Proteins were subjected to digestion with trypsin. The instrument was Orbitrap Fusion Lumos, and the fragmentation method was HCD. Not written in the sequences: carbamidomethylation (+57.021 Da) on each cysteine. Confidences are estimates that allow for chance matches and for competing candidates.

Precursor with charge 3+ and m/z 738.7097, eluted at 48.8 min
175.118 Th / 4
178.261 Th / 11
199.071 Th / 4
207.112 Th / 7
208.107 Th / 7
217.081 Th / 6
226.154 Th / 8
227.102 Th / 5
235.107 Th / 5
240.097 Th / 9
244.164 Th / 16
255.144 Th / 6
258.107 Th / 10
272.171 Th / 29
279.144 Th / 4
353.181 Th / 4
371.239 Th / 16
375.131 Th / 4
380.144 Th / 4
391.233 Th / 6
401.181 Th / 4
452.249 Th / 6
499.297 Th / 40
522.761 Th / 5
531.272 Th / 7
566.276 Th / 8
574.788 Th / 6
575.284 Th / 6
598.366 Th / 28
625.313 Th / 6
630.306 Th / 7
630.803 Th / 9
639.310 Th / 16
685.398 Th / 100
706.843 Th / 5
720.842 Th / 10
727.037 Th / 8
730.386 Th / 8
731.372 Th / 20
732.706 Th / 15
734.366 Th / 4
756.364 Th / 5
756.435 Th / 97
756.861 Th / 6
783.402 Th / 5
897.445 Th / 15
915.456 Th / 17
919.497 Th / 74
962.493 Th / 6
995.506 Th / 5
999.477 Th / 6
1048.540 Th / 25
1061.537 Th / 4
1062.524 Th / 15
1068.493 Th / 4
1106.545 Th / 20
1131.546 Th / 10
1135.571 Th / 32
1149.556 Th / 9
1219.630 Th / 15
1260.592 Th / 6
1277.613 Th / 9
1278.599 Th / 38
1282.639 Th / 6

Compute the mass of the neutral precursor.
2213.107 Da, where the mass equals 3 times (m/z − 1.00728).

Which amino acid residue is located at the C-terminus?
R = arginine.

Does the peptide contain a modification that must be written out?
Modifications to report: none.

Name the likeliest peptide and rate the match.
QPAPKPEPSFSEYASVQVPR
Confidence in the match: 99%

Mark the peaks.
mz,ion
175.118,y1+
199.071,SE-H2O internal
207.112,SF-CO internal
208.107,b2-H2O+
217.081,SE internal
226.154,PK internal
227.102,PE internal
235.107,SF internal
255.144,y2-NH3+
272.171,y2+
279.144,b3-H2O+
371.239,y3+
380.144,SEY internal
452.249,PKPE internal
499.297,y4+
531.272,b10-H2O++
574.788,b11-H2O++
575.284,b11-NH3++
598.366,y5+
639.310,b12-H2O++
685.398,y6+
720.842,b13-H2O++
730.386,b7-H2O+
731.372,b7-NH3+
732.706,prec-H2O+++
756.364,b14-H2O++
756.435,y7+
756.861,b14-H2O++ isotope
915.456,b9-NH3+
919.497,y8+
1048.540,y9+
1061.537,b10-H2O+
1062.524,b10-NH3+
1135.571,y10+
1149.556,b11-NH3+
1277.613,b12-H2O+
1278.599,b12-NH3+
1282.639,y11+
Probable second peptide in the scan: EQLGSDQTNLFPK, charge 2, m/z 738.87; its peaks: y2+ 244.164, b2+ 258.107, y3+ 391.233, y8+ 962.493, y10+ 1106.545, y11+ 1219.630